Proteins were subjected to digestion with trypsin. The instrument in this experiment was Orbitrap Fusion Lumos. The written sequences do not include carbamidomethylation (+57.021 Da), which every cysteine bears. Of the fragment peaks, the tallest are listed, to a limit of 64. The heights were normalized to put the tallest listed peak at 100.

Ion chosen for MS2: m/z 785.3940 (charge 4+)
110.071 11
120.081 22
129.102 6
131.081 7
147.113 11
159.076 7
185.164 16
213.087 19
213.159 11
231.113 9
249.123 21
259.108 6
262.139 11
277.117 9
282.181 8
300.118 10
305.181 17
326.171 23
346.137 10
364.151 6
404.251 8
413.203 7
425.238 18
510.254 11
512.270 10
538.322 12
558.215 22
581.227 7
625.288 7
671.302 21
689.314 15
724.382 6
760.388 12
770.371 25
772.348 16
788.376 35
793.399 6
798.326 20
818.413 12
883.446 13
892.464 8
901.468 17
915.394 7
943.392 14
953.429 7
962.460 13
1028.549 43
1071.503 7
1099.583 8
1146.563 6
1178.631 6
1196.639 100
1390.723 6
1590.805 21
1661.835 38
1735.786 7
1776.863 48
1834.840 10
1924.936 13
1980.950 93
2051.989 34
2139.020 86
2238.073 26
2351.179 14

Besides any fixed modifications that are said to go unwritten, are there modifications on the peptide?
Nope.

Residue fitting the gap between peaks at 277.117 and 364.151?
The gap amounts to 87.034; the matching residue is serine (S) at residue mass 87.032.

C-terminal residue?
Residue: lysine (K).

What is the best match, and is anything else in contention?
EFSPDLVLVSAGFDAAEGHPAPLGGYHVSAK
Conf.: secure, 99%

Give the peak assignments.
147.11 -> y1+ +K; 305.18 -> y3+ +SA; 404.25 -> y4+ +V; 818.41 -> y8+; 1028.55 -> y10+ +PL; 1099.58 -> y11+ +A; 1196.64 -> y12+ +P; 1390.72 -> y14+ +GH; 760.39 -> y15++ +E; 1590.81 -> y16+ +A; 1661.84 -> y17+ +A; 1776.86 -> y18+ +D; 962.46 -> y19++ +F; 1980.95 -> y20+ +G; 2051.99 -> y21+ +A; 2139.02 -> y22+ +S; 2238.07 -> y23+ +V; 2351.18 -> y24+ +L; 277.12 -> b2+ +EF; 364.15 -> b3+ +S; 689.31 -> b6+ +PDL; 788.38 -> b7+ +V; 901.47 -> b8+ +L; 129.10 -> y1-H2O+; 1178.63 -> y12-H2O+; 259.11 -> b2-H2O+; 346.14 -> b3-H2O+; 558.22 -> b5-H2O+; 671.30 -> b6-H2O+; 770.37 -> b7-H2O+; 883.45 -> b8-H2O+; 249.12 -> a2+; 131.08 -> int SA-CO; 159.08 -> int SA; 185.16 -> int LV-CO; 213.09 -> int PD; 213.16 -> int LV; 282.18 -> int APL; 300.12 -> int SPD; 326.17 -> int PDL; 413.20 -> int SPDL; 425.24 -> int PDLV; 538.32 -> int PDLVL; 110.07 -> immonium H; 120.08 -> immonium F

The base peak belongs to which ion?
For m/z 1196.639, the assignment is y12+: the last 12 residues (PAPLGGYHVSAK), charge 1+.